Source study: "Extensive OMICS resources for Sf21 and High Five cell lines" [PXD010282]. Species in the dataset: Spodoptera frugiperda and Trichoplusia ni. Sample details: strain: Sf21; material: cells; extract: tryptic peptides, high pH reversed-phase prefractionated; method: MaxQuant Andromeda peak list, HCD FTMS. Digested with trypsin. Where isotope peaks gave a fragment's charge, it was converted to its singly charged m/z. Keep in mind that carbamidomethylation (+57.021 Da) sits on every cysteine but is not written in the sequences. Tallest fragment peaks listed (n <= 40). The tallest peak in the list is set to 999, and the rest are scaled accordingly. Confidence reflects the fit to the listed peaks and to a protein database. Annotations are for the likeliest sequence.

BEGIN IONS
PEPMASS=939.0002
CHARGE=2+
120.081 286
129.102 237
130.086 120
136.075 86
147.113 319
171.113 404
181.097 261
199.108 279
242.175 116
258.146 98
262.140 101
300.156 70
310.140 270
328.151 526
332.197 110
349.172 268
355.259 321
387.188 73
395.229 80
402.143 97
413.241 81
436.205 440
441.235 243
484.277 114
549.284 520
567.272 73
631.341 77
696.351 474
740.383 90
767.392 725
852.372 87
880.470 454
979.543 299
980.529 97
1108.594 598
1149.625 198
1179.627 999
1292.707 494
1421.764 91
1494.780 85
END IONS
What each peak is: 120.081 (imm(F)); 129.102 (y1-H2O); 130.086 (y1-NH3); 147.113 (y1); 171.113 (b2); 181.097 (internal PT-H2O); 199.108 (internal PT); 258.146 (b3); 262.140 (y2); 300.156 (internal AEV); 310.140 (internal PTE-H2O); 328.151 (internal PTE); 332.197 (internal IAF); 349.172 (y3); 413.241 (internal LAEV); 436.205 (y4); 441.235 (internal PTEL); 549.284 (y5); 567.272 (b6-H2O); 696.351 (y6); 767.392 (y7); 880.470 (y8); 979.543 (y9); 1108.594 (y10); 1179.627 (y11); 1292.707 (y12); 1421.764 (y13)
Putative peptide: LGSPTELAEVIAFLSSDK, 0.99
Modified residues: none
Bond coverage: 15 of 17
Source protein: (3R)-3-hydroxyacyl-CoA dehydrogenase (LOC118262873, A0A2H1WGJ6)
Protein's organism: Spodoptera frugiperda
Precursor neutral mass: 1875.986 Da
Residues whose order the peaks leave open: L1-G2, P4-T5